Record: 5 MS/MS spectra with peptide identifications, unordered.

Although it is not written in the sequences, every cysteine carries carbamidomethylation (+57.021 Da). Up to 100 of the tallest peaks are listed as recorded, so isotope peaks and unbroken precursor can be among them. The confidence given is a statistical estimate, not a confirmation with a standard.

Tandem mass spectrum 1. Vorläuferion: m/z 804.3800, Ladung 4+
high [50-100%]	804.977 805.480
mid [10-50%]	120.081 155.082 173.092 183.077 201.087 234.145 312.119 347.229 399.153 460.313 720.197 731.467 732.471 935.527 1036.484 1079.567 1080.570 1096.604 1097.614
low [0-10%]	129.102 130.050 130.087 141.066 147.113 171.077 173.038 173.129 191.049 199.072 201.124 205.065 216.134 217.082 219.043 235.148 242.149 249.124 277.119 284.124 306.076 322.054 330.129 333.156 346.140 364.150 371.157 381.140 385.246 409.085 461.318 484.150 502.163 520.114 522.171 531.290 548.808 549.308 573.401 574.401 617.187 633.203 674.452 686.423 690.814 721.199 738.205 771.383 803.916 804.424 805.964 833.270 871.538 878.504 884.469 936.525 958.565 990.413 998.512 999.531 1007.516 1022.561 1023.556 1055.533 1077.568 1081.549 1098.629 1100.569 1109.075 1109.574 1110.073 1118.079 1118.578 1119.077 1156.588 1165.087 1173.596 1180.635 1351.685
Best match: SESCDCLQGFQLTHSLGGGTGSGM[Oxidation]GTLLISK
Confidence: 99%
Bond coverage: 15 of 30
Peak labels: y2 at 234.145; y7 at 731.467; y3 at 347.229; immonium F at 120.081; y11 at 1079.567; y9 at 935.527; y7 M+1 at 732.471; y4 at 460.313; y11 M+1 at 1080.570; y1-H2O at 129.102; y8 at 878.504; y1 at 147.113; y23-H2O^2+ at 1109.075; y5 at 573.401; y9 M+1 at 936.525; y23^2+ M+1 at 1118.578; y23-H2O^2+ M+1 at 1109.574; y10 at 1022.561; y23^2+ at 1118.079; b2 at 217.082; y24-NH3^2+ at 1173.596; y23-H2O^2+ M+2 at 1110.073; y2 M+1 at 235.148; y23^2+ M+2 at 1119.077; y6 at 674.452; b2-H2O at 199.072; y2-H2O at 216.134; y1-NH3 at 130.087; QGF internal at 333.156; GTLL internal at 385.246; y5 M+1 at 574.401; y12 at 1180.635; y11-H2O^2+ at 531.290; y10 M+1 at 1023.556; y15 at 1351.685; y4 M+1 at 461.318; y21-NH3^2+ at 1007.516

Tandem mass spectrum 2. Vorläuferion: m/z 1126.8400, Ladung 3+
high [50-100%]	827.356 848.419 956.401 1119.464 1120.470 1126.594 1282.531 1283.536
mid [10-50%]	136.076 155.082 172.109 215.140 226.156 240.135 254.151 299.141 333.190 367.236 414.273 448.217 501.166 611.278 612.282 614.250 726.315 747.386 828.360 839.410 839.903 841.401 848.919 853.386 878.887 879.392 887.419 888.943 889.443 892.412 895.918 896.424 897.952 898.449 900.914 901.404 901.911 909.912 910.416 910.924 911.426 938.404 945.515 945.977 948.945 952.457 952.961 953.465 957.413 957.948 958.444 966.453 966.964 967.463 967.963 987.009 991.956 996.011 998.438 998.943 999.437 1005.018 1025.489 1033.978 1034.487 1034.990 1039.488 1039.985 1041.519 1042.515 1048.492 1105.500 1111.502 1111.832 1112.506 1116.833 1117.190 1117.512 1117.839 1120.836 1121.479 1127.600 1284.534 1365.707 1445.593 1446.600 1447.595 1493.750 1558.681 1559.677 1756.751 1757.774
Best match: [Acetyl]-CNSLPGVLGTCKETFNLYYYETDYDTGR
Confidence: 98%
Bond coverage: 11 of 27
Peak labels: y9 at 1119.464; y10 at 1282.531; y9 M+1 at 1120.470; y8 at 956.401; y10 M+1 at 1283.536; y7 at 827.356; y11 at 1445.593; y11 M+1 at 1446.600; y3 at 333.190; y5 at 611.278; y8 M+1 at 957.413; PGV internal at 254.151; y9 M+2 at 1121.479; y6 at 726.315; y14-H2O^2+ at 901.404; y10 M+2 at 1284.534; y7 M+1 at 828.360; immonium Y at 136.076; y11 M+2 at 1447.595; y14-H2O^2+ M+1 at 901.911; p-H2O^3+ at 1120.836; b10 at 1041.519; LPGV internal at 367.236; y4 at 448.217; y12 at 1558.681; y5 M+1 at 612.282; b10 M+1 at 1042.515; y12 M+1 at 1559.677

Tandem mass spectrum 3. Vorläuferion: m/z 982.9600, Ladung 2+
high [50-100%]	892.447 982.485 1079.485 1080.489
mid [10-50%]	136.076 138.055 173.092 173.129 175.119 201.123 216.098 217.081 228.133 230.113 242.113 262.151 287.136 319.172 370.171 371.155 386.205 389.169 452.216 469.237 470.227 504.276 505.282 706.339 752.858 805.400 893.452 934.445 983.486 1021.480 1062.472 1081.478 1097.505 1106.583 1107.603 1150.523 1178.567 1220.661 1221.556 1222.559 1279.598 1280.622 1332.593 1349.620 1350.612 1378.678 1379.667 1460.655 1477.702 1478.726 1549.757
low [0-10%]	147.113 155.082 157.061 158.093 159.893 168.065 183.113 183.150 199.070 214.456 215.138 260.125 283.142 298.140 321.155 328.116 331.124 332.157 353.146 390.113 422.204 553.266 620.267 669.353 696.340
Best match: TASEVQQAESEVSDIESR
Confidence: 99%
Bond coverage: 13 of 17
Peak labels: y11 at 1221.556; y10 at 1150.523; y9 at 1021.480; y4 at 504.276; y1 at 175.119; y7 at 805.400; y12 at 1349.620; y12 M+1 at 1350.612; y12-NH3 at 1332.593; y2 at 262.151; b4-H2O at 371.155; y13-NH3 at 1460.655; y6 at 706.339; b5-H2O at 470.227; y11 M+1 at 1222.559; b2 at 173.092; b3-H2O at 242.113; b4 at 389.169; y4 M+1 at 505.282; y8 at 934.445; b3 at 260.125; b2-H2O at 155.082; y1-NH3 at 158.093

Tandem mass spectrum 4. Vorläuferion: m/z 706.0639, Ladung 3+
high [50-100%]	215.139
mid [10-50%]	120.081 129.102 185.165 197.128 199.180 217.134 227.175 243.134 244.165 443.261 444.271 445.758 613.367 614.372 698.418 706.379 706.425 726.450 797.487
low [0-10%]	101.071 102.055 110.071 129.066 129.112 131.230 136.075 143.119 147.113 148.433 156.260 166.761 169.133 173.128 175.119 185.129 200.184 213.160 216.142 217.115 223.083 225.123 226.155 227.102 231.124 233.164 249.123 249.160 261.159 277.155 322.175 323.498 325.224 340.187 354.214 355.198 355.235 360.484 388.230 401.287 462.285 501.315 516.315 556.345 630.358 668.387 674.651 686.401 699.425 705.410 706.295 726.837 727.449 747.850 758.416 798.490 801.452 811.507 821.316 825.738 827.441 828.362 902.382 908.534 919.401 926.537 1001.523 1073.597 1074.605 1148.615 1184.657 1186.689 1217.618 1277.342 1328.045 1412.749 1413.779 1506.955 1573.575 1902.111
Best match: ELPVKHPELFEALGIAQPK
Confidence: 99%
Bond coverage: 12 of 18
Peak labels: a2 at 215.139; y6 at 613.367; y2 at 244.165; y1-H2O at 129.102; y7 at 726.450; PV internal at 197.128; y8 at 797.487; immonium F at 120.081; b2 at 243.134; y4 at 443.261; y6 M+1 at 614.372; immonium H at 110.071; y9 at 926.537; a2 M+1 at 216.142; b2-H2O at 225.123; PVK internal at 325.224; b6-H2O at 686.401; y2-H2O at 226.155; b3 at 340.187; y10 at 1073.597; y3-H2O at 354.214; y8 M+1 at 798.490; a1 at 102.055; y1 at 147.113; PVKH internal at 462.285; y3-NH3 at 355.198; PE internal at 227.102; y5 at 556.345; PV-CO internal at 169.133; y7 M+1 at 727.449; immonium Q at 101.071; y10 M+1 at 1074.605; b3-H2O at 322.175; y11 at 1186.689; LF internal at 261.159; LF-CO internal at 233.164; ALGI internal at 355.235; AL internal at 185.129

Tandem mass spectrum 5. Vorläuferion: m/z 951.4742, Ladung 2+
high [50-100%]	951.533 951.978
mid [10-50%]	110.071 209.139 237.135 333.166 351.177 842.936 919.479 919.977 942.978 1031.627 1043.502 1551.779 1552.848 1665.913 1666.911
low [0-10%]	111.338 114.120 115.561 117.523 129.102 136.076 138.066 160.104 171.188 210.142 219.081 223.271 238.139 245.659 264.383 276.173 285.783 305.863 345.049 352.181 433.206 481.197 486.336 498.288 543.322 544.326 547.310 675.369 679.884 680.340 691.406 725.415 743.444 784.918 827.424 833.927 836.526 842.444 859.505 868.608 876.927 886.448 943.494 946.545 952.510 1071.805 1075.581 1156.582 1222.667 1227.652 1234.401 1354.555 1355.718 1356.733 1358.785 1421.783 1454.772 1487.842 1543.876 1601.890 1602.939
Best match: HVNPVQALSEFKAM[Oxidation]DSI
Confidence: 90%
Bond coverage: 7 of 16
Peak labels: b2 at 237.135; a2 at 209.139; b3 at 351.177; p-CH4SO^2+ M+1 at 919.977; p-CH4SO^2+ at 919.479; immonium H at 110.071; b3-H2O at 333.166; y14 at 1551.779; p-NH3^2+ at 942.978; y6 at 680.340; b8-NH3 at 842.444; b6 at 675.369; b5 at 547.310; y10 at 1156.582; b13 at 1421.783; AM[Oxidation] internal at 219.081; b2 M+1 at 238.139; FK internal at 276.173; y4 at 481.197; b3 M+1 at 352.181; b16-H2O^2+ at 876.927; a2 M+1 at 210.142

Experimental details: Species: Homo sapiens. Fragmentation used: HCD.